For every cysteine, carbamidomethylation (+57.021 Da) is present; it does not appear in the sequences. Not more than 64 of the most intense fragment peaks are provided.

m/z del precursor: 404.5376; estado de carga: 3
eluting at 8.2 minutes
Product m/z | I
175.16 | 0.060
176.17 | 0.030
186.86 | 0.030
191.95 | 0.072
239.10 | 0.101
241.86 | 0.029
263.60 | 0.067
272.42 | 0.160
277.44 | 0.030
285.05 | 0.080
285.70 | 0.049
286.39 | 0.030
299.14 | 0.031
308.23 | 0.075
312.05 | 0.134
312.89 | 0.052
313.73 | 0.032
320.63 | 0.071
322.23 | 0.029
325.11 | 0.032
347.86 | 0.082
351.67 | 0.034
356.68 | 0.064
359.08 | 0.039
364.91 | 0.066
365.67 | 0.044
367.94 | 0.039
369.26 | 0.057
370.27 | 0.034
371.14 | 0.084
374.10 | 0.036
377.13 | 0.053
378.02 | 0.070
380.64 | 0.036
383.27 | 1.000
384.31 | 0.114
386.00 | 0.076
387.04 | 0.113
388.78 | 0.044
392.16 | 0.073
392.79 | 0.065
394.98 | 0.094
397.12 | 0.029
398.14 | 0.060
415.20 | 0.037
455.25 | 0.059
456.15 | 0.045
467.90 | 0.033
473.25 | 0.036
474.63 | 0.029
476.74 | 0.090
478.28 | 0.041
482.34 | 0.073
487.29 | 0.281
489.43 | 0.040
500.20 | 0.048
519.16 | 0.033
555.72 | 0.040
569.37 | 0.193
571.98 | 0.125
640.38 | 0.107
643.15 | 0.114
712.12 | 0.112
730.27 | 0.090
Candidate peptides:
1) THM[Oxidation]SVASVAHR | 0.99
Molecular formula: C49H82N18O16S
Precursor error: +2.7 ppm
Intensity explained: 46%
Backbone bonds with an ion: 9 of 10
Protein: Putative transcriptional regulator (C8U37_1332, A0A2T5I7Z6)
Position in protein: 265-275
Measured neutral mass: 1210.591 Da
Assignments: y1 175.16, y2 312.05, y3 383.27, y4 482.34, y5 569.37, y6 640.38, y9++ 487.29, y10+++ 371.14, b2 239.10, b4 473.25, b6 643.15, b7 730.27, y3 iso1 384.31

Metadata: In terms of species, the sample is from Trichococcus patagoniensis. Sample details: strain: DSM 18806T; material: cells; treatment: growth at 30 °C; extract: French press lysate, in-gel tryptic digest; fraction: gel slice b. Enzyme used for proteolysis: trypsin. Spectra were recorded on LTQ Orbitrap using CID fragmentation. MS2 resolution: low (0.5 m/z tolerance).